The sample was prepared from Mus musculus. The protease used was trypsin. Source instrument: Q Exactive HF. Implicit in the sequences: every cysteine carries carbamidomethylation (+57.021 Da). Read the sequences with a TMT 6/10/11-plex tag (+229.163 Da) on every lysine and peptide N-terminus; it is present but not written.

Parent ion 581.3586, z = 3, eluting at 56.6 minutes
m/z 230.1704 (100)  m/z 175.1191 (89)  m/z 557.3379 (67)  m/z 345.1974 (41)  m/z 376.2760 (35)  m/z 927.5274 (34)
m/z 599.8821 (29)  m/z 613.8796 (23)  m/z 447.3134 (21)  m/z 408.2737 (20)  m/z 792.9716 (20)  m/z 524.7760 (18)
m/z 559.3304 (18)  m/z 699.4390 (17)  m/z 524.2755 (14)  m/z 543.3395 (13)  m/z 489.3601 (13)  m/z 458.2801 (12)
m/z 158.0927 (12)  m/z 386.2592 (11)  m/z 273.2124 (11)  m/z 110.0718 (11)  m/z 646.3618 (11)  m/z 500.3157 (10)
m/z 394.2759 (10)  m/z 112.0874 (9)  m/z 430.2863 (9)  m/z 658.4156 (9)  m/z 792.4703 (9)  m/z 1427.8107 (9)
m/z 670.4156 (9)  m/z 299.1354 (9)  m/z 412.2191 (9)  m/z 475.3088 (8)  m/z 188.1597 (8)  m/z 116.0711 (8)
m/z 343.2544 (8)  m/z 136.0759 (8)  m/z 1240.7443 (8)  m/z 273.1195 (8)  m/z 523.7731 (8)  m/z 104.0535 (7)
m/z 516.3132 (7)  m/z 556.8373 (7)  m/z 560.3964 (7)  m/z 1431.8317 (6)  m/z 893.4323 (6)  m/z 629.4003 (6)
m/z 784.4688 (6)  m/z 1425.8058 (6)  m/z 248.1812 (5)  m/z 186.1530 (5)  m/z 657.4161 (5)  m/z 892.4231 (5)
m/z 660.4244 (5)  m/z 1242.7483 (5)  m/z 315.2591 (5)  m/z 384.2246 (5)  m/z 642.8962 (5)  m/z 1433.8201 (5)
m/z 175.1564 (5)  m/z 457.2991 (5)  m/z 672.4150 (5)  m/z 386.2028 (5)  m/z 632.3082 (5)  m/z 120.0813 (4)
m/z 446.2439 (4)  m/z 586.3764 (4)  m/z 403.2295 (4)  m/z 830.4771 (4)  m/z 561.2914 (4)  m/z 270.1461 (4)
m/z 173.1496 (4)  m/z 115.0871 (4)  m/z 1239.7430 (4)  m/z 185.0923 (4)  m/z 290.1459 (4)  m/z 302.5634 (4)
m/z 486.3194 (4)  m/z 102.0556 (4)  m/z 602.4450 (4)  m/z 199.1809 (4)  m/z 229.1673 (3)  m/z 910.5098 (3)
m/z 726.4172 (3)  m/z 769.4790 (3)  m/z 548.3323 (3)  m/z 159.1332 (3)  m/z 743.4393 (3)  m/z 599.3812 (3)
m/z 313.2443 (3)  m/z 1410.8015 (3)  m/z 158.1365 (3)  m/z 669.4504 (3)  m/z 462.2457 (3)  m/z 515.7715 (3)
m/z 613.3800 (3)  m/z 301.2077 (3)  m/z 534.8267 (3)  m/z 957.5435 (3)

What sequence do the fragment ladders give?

Precursor: m/z 581.3586; charge: 3+; neutral mass: 1741.054 Da.

Reading the y ions from the C-terminus, with water plus a proton (19.018) as the start:
y1 175.1191: +156.1013 = R
y2 290.1459: +115.0268 = D
y3 403.2295: +113.0836 = L/I
y4 516.3132: +113.0837 = L/I
y5 629.4003: +113.0871 = L/I
y6 743.4393: +114.0390 = N
y7 830.4771: +87.0378 = S
y8 927.5274: +97.0503 = P
From the last y ion up to MH+: 814.53 = a stretch of undetermined residues

b series (read from the N-terminus; start 1.007, a proton):
b1 345.1974: +344.1901 = D with the terminal +229.16
b2 458.2801: +113.0827 = L/I

The complement of y 927.5274 lies 357.26 from b 458.2801: K(+229.16)

Matched peptide: DIKPSNILLDR. Calculated mass: 1741.050 Da. The ladders do not distinguish L from I.

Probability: 99%
Ions assigned:
imm(R-NH3)	112.0874
y1-NH3	158.0927
y1	175.1191
whole tag	230.1704
y2-NH3	273.1195
y2	290.1459
int(PSN)	299.1354
b1	345.1974
y3-NH3	386.2028
y3	403.2295
b3++	408.2737
int(PSNI)	412.2191
a2	430.2863
b2	458.2801
b5++	500.3157
y4	516.3132
b6-H2O++	548.3323
b6++	557.3379
b7++	613.8796
y5	629.4003
y9++	642.8962
b8++	670.4156
y10++	699.4390
y6-NH3	726.4172
y6	743.4393
y7	830.4771
y8	927.5274